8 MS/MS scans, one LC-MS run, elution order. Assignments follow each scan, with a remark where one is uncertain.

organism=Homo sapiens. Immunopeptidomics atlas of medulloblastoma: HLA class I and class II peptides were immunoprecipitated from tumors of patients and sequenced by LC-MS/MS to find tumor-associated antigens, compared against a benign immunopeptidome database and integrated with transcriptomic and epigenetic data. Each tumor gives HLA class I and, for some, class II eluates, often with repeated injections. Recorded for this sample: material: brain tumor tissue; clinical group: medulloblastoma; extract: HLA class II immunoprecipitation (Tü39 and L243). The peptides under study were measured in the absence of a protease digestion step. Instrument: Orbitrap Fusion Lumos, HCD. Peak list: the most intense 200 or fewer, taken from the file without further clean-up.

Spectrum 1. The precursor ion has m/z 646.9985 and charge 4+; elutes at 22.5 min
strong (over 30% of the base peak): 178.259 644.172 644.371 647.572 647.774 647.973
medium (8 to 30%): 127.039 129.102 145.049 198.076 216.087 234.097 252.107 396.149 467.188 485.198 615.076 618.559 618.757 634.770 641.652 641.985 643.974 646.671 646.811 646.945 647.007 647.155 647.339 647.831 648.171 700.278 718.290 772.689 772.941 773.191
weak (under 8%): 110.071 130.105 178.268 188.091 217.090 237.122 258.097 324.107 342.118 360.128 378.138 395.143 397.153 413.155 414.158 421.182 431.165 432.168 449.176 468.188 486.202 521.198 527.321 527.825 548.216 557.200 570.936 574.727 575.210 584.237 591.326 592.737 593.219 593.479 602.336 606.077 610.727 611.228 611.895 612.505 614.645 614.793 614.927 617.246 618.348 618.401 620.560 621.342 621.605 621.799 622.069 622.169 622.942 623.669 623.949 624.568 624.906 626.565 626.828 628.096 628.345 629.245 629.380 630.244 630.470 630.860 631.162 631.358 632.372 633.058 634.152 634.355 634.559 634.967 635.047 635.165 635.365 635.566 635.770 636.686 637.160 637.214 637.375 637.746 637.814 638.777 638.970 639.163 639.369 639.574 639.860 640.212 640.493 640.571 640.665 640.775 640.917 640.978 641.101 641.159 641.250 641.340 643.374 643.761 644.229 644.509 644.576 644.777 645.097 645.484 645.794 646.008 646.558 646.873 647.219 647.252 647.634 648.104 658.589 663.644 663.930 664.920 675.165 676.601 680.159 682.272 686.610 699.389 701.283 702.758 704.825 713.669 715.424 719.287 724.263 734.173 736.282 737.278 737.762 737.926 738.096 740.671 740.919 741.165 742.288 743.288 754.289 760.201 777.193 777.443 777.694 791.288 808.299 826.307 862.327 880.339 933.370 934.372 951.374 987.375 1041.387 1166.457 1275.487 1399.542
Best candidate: unidentified

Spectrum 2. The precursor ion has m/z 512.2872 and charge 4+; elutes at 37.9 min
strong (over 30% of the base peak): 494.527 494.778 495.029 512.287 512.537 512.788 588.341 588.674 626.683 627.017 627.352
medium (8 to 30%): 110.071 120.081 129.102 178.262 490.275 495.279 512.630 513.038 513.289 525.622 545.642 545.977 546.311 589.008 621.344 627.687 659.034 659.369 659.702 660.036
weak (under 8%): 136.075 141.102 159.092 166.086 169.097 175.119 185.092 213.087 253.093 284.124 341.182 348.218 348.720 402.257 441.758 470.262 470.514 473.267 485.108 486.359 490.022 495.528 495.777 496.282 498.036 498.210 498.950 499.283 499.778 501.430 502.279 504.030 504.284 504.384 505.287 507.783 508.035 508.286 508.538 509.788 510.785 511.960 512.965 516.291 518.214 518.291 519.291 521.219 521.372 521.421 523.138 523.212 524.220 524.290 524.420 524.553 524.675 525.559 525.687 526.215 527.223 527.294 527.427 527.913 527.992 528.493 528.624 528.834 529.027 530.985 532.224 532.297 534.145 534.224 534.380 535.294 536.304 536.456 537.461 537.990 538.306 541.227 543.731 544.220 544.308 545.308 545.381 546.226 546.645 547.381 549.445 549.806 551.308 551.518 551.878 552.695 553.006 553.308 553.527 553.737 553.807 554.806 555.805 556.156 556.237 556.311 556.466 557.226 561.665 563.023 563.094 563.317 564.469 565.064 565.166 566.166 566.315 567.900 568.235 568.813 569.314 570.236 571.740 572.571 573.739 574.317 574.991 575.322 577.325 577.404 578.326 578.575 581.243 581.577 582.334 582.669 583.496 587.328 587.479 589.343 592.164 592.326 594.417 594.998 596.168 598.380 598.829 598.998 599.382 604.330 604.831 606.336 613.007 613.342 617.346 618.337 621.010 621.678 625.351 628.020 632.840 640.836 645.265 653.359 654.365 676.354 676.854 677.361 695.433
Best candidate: APDKTGIRVYYSPPVARR
Confidence in the match: 99%
Precursor mass error: +1.3 ppm; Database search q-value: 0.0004
Peak labels: 136.075 (imm(Y)), 141.102 (a2+), 169.097 (b2+), 175.119 (y1+), 284.124 (b3+), 341.182 (int. PDK), 348.218 (y6++), 348.720 (y6++ isotope), 402.257 (y3+), 470.262 (y16++++), 470.514 (y16++++ isotope), 473.267 (y8++), 494.527 (y17++++), 494.778 (y17++++ isotope), 495.029 (y17++++ 2nd isotope), 495.279 (y17++++ 3rd isotope), 507.783 (parent-H2O++++), 508.035 (parent-H2O++++ isotope), 508.286 (parent-H2O++++ 2nd isotope), 508.538 (parent-H2O++++ 3rd isotope), 512.287 (parent++++), 512.537 (parent++++ isotope), 512.788 (parent++++ 2nd isotope), 513.038 (parent++++ 3rd isotope), 545.642 (y14+++), 545.977 (y14+++ isotope), 546.311 (y14+++ 2nd isotope), 546.645 (y14+++ 3rd isotope), 551.308 (b10++), 588.341 (y15+++), 588.674 (y15+++ isotope), 589.008 (y15+++ 2nd isotope), 589.343 (y15+++ 3rd isotope), 598.380 (y5+), 599.382 (y5+ isotope), 604.330 (y10++), 604.831 (y10++ isotope), 626.683 (y16+++), 627.017 (y16+++ isotope), 627.352 (y16+++ 2nd isotope), 627.687 (y16+++ 3rd isotope), 632.840 (b11++), 659.034 (y17+++), 659.369 (y17+++ isotope), 659.702 (y17+++ 2nd isotope), 660.036 (y17+++ 3rd isotope), 676.354 (b12++), 676.854 (b12++ isotope), 677.361 (b12++ 2nd isotope), 695.433 (y6+)

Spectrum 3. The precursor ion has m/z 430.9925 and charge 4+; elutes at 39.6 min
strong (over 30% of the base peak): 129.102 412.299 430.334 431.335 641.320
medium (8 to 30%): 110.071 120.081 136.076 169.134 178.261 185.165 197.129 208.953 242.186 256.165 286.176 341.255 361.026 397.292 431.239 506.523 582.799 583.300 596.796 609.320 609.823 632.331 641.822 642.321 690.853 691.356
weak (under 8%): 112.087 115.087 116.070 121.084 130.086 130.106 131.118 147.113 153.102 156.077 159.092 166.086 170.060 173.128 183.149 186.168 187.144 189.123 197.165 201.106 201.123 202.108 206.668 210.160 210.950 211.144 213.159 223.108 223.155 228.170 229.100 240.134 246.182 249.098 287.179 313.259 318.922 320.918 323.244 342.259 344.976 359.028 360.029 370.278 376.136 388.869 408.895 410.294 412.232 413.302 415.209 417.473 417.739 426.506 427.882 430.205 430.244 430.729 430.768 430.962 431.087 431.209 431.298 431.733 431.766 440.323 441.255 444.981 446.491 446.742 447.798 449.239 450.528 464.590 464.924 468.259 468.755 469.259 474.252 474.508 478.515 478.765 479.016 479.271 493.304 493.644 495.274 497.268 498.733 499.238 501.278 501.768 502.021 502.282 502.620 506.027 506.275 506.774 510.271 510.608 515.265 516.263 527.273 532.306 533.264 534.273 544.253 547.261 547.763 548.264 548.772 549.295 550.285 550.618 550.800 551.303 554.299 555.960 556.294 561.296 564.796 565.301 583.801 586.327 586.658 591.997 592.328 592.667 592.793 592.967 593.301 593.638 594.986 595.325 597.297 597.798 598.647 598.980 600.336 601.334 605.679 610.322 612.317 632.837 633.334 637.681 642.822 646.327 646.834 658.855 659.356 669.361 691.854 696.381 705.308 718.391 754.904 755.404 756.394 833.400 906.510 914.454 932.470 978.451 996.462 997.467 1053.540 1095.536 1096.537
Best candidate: VIKVPMM[Oxidation]NSKKYPVA
Confidence in the match: 95%
Alternatives: VIKVPM[Oxidation]MNSKKYPVA (prob. 5%)
Precursor mass error: -0.4 ppm; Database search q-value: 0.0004
Peak labels, taking the likeliest candidate: 136.076 (imm(Y)), 185.165 (a2+), 186.168 (a2+ isotope), 189.123 (y2+), 213.159 (b2+), 286.176 (y3+), 287.179 (y3+ isotope), 313.259 (a3+), 323.244 (b3-H2O+), 341.255 (b3+), 342.259 (b3+ isotope), 427.882 (y11+++), 440.323 (b4+), 449.239 (y4+), 495.274 (y9-CH4SO++), 527.273 (y9++), 592.793 (y10++), 609.320 (y11-CH4SO++), 609.823 (y11-CH4SO++ isotope), 610.322 (y11-CH4SO++ 2nd isotope), 641.320 (y11++), 641.822 (y11++ isotope), 642.321 (y11++ 2nd isotope), 642.822 (y11++ 3rd isotope), 658.855 (y12-CH4SO++), 659.356 (y12-CH4SO++ isotope), 690.853 (y12++), 691.356 (y12++ isotope), 691.854 (y12++ 2nd isotope), 718.391 (b12++), 754.904 (y13++), 755.404 (y13++ isotope), 906.510 (y8+), 1053.540 (y9+)

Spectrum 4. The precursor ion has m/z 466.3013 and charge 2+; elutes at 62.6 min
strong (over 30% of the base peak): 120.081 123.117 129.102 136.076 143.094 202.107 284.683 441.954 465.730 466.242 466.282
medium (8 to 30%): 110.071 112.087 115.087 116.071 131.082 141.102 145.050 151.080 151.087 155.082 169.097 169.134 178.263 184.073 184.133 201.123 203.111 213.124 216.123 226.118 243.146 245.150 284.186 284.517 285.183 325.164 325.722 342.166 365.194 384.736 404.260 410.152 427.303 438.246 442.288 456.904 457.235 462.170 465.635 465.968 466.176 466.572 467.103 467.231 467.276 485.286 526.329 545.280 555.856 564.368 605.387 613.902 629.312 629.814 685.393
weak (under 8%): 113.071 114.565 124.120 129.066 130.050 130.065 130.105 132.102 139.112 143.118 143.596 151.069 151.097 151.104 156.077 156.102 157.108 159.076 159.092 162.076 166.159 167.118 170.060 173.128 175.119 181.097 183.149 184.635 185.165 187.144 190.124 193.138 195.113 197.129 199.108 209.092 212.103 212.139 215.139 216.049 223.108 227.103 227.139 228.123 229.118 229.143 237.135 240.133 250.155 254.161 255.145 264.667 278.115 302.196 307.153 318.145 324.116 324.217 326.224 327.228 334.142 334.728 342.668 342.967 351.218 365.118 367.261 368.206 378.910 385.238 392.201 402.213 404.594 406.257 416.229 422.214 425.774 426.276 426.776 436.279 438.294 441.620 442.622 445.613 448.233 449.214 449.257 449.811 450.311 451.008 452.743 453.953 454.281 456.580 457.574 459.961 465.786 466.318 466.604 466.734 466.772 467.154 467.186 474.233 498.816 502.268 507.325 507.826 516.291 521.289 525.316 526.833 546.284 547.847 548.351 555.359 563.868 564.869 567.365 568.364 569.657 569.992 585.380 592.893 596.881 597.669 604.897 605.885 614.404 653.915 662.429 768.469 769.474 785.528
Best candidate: none found

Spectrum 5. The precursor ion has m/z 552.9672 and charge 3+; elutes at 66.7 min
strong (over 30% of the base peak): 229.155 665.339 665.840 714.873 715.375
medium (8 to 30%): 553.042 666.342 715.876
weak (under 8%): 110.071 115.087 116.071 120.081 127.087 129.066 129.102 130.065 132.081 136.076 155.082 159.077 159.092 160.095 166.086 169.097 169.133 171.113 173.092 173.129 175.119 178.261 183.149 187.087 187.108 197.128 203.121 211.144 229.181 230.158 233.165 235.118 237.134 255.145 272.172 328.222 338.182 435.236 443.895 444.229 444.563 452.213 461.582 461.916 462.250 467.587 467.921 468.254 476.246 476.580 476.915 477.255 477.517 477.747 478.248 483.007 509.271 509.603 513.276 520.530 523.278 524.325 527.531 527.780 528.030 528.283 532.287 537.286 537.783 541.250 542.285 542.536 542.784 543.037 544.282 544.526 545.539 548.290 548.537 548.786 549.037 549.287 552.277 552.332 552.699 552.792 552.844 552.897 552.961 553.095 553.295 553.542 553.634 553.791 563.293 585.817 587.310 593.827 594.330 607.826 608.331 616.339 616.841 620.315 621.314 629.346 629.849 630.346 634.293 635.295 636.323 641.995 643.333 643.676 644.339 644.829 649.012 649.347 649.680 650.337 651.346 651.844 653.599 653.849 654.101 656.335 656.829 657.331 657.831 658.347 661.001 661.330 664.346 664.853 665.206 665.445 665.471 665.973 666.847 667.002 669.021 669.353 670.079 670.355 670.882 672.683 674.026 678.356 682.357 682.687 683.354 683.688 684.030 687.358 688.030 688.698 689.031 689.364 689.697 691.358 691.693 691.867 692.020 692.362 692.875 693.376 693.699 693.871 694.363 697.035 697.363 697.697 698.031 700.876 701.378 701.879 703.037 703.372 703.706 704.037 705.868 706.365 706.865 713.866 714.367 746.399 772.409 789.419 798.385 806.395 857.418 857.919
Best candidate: no reliable match

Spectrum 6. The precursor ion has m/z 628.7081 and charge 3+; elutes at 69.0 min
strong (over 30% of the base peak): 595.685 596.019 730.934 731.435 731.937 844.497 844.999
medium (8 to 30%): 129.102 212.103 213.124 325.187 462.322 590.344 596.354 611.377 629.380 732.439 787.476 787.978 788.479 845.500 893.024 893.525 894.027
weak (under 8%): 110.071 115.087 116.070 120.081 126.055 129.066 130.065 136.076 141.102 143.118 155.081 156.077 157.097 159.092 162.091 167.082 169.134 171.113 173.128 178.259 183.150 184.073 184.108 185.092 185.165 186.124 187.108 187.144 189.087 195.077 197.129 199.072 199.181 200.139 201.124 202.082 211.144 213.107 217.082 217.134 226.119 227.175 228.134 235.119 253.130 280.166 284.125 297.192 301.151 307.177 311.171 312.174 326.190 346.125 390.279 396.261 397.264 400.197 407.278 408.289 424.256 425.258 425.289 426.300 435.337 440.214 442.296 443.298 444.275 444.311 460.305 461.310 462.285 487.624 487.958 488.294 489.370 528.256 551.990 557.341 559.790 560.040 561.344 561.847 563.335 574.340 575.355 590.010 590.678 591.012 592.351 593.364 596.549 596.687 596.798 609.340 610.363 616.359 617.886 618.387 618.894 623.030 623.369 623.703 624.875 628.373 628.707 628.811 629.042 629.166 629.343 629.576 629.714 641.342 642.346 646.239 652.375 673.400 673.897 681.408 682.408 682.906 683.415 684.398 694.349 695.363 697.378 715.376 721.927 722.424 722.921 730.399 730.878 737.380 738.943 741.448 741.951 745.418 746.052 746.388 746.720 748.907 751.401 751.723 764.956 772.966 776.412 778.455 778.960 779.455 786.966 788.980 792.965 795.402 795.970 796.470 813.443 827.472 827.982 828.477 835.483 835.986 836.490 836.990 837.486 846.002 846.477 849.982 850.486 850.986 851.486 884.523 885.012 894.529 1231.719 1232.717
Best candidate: VPNLPEISSIRRVPLPP
Confidence in the match: 99%
Precursor mass error: +1.7 ppm; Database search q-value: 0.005
Peak labels: 116.070 (y1+), 169.134 (a2+), 173.128 (int. IS-CO), 183.150 (int. LP-CO), 184.108 (int. PN-CO), 197.129 (b2+), 200.139 (int. NL-CO), 201.124 (int. IS), 211.144 (int. LP), 212.103 (int. PN), 213.107 (int. PN isotope), 213.124 (y2+), 228.134 (int. NL), 311.171 (b3+), 312.174 (b3+ isotope), 325.187 (int. PNL), 326.190 (int. PNL isotope), 396.261 (a4+), 397.264 (a4+ isotope), 424.256 (b4+), 425.258 (b4+ isotope), 561.344 (y10++), 561.847 (y10++ isotope), 563.335 (y15+++), 595.685 (y16+++), 596.019 (y16+++ isotope), 596.354 (y16+++ 2nd isotope), 596.687 (y16+++ 3rd isotope), 617.886 (y11++), 618.387 (y11++ isotope), 618.894 (y11++ 2nd isotope), 623.030 (parent-NH3+++), 623.369 (parent-NH3+++ isotope), 623.703 (parent-NH3+++ 2nd isotope), 628.707 (parent+++), 629.042 (parent+++ isotope), 629.380 (parent+++ 2nd isotope), 629.714 (parent+++ 3rd isotope), 673.400 (y12-H2O++), 673.897 (y12-H2O++ isotope), 682.408 (y12++), 682.906 (y12++ isotope), 721.927 (y13-H2O++), 722.424 (b13-H2O++), 722.921 (b13-NH3++), 730.934 (y13++), 731.435 (y13++ isotope), 731.937 (y13++ 2nd isotope), 732.439 (y13++ 3rd isotope), 787.476 (y14++), 787.978 (y14++ isotope), 788.479 (y14++ 2nd isotope), 788.980 (y14++ 3rd isotope), 835.986 (y15-NH3++), 836.490 (y15-NH3++ isotope), 836.990 (y15-NH3++ 2nd isotope), 837.486 (y15-NH3++ 3rd isotope), 844.497 (y15++), 844.999 (y15++ isotope), 845.500 (y15++ 2nd isotope), 846.002 (y15++ 3rd isotope), 893.024 (y16++), 893.525 (y16++ isotope), 894.027 (y16++ 2nd isotope), 894.529 (y16++ 3rd isotope)

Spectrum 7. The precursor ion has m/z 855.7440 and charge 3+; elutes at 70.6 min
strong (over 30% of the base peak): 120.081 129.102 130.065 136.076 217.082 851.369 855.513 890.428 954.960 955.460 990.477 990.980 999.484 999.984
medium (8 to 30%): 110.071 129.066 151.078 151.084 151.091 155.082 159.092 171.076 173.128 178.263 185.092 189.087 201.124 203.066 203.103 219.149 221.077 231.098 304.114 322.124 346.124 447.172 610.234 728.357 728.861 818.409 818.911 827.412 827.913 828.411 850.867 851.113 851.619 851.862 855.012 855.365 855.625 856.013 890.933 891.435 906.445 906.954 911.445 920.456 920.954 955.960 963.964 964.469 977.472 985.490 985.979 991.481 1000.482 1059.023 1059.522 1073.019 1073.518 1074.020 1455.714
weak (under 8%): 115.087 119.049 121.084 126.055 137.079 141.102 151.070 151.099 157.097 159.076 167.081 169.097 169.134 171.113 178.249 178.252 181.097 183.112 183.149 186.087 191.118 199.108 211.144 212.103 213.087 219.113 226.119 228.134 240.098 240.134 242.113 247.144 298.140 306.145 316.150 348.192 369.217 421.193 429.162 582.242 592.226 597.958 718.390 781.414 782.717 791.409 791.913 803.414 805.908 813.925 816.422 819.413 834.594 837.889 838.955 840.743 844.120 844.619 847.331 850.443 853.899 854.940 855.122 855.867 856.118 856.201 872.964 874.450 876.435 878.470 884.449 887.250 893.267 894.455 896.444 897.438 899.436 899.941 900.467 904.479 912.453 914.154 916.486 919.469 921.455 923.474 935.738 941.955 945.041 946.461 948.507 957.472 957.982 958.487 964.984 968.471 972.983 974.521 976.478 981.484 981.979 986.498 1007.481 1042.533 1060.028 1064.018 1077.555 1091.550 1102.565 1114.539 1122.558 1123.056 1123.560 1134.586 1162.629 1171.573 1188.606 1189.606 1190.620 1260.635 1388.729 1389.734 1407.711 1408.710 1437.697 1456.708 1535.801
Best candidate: TEDTYKPRIYTSPTWSAFVTDS
Confidence in the match: 99%
Precursor mass error: +1.2 ppm; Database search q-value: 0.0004
Peak labels: 120.081 (imm(F)), 121.084 (imm(F) isotope), 136.076 (imm(Y)), 137.079 (imm(Y) isotope), 157.097 (int. SP-CO), 159.076 (int. SA), 159.092 (imm(W)), 167.081 (int. SP-H2O), 171.076 (int. TS-H2O), 171.113 (int. PT-CO), 173.128 (int. VT-CO), 181.097 (int. PT-H2O), 183.112 (int. VT-H2O), 185.092 (int. SP), 189.087 (int. TS), 191.118 (int. AF-CO), 199.108 (int. PT), 201.124 (int. VT), 203.066 (y2-H2O+), 203.103 (a2+), 213.087 (b2-H2O+), 217.082 (int. DT), 219.113 (int. AF), 219.149 (int. FV-CO), 221.077 (y2+), 231.098 (b2+), 247.144 (int. FV), 298.140 (int. VTD-H2O), 304.114 (y3-H2O+), 306.145 (int. SAF), 316.150 (int. VTD), 322.124 (y3+), 346.124 (b3+), 348.192 (int. FVT), 421.193 (y4+), 429.162 (b4-H2O+), 447.172 (b4+), 582.242 (a5+), 592.226 (b5-H2O+), 610.234 (b5+), 718.390 (int. PRIYTS), 728.357 (b12++), 728.861 (b12++ isotope), 818.409 (b14-H2O++), 818.911 (b14-H2O++ isotope), 819.413 (b14-H2O++ 2nd isotope), 827.412 (b14++), 827.913 (b14++ isotope), 828.411 (b14++ 2nd isotope), 911.445 (b15-H2O++), 920.456 (b15++), 920.954 (b15++ isotope), 921.455 (b15++ 2nd isotope), 954.960 (b16-H2O++), 955.460 (b16-H2O++ isotope), 955.960 (b16-H2O++ 2nd isotope), 963.964 (b16++), 964.469 (b16++ isotope), 990.477 (b17-H2O++), 990.980 (b17-H2O++ isotope), 991.481 (b17-H2O++ 2nd isotope), 999.484 (b17++), 999.984 (b17++ isotope), 1000.482 (b17++ 2nd isotope), 1064.018 (b18-H2O++), 1073.019 (b18++), 1073.518 (b18++ isotope), 1074.020 (b18++ 2nd isotope), 1122.558 (b19++), 1123.056 (b19++ isotope), 1123.560 (b19++ 2nd isotope), 1437.697 (b12-H2O+), 1455.714 (b12+), 1456.708 (b12+ isotope)

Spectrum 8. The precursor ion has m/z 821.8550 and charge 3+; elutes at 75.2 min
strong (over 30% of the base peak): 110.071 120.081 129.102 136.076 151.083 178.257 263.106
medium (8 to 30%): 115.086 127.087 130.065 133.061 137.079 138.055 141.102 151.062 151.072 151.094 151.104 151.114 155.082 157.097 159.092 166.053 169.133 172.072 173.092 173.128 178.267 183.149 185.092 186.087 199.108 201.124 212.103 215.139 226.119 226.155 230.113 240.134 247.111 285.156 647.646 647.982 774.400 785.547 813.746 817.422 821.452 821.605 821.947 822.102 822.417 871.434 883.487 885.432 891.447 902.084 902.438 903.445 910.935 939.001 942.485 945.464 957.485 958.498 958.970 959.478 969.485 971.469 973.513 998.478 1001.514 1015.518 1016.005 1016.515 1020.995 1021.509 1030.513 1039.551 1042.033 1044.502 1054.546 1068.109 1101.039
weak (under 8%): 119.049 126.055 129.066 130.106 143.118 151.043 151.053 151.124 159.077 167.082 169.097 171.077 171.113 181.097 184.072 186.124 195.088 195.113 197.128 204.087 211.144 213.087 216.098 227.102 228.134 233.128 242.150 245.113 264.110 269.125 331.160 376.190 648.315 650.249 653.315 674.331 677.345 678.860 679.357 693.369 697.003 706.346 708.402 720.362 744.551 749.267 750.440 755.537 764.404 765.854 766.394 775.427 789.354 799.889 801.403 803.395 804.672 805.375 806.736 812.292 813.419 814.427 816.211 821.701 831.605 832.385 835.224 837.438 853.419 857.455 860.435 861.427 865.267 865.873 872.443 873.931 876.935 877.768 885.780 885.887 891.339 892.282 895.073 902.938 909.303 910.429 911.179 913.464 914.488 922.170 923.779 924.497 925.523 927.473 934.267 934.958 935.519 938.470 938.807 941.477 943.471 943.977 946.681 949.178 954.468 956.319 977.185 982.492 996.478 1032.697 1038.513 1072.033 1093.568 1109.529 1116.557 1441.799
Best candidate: unidentified